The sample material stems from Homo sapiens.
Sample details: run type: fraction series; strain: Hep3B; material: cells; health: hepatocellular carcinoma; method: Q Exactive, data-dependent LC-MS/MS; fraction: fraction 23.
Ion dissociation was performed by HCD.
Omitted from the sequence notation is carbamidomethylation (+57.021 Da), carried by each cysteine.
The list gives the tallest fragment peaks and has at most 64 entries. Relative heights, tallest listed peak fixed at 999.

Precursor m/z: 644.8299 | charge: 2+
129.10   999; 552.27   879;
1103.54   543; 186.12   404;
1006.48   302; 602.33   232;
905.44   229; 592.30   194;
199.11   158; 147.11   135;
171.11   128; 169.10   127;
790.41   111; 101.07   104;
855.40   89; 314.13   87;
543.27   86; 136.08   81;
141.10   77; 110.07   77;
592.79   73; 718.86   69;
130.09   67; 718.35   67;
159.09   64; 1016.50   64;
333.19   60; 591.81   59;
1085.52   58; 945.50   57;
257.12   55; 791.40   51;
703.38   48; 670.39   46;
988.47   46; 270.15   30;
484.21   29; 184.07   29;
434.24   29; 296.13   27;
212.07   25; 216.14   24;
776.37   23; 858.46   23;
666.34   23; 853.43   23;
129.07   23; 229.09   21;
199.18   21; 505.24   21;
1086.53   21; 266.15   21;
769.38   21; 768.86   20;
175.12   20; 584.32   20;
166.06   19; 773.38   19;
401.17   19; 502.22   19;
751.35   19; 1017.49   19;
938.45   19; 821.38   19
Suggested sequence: GKPTDSTPATWK, probability 99%
Calculated mass: 1287.6459 Da; Bonds covered: 9 of 11; Species: Homo sapiens; Precursor neutral mass: 1287.645 Da; Order taken from the database: G1-K2, P8-A9
Annotated peaks:
129.10,y1-H2O
130.09,y1-NH3
147.11,y1
159.09,imm(W)
169.10,b2-NH3
171.11,int PT-CO
186.12,b2
199.11,int PT
266.15,b3-NH3
270.15,int TPA
296.13,int PTD-H2O
314.13,int PTD
333.19,y2
401.17,int PTDS
434.24,y3
543.27,y10-H2O 2+
552.27,y10 2+
584.32,y5-H2O
602.33,y5
703.38,y6
773.38,y7-NH3
790.41,y7
905.44,y8
938.45,b10-H2O
988.47,y9-H2O
1006.48,y9
1085.52,y10-H2O
1103.54,y10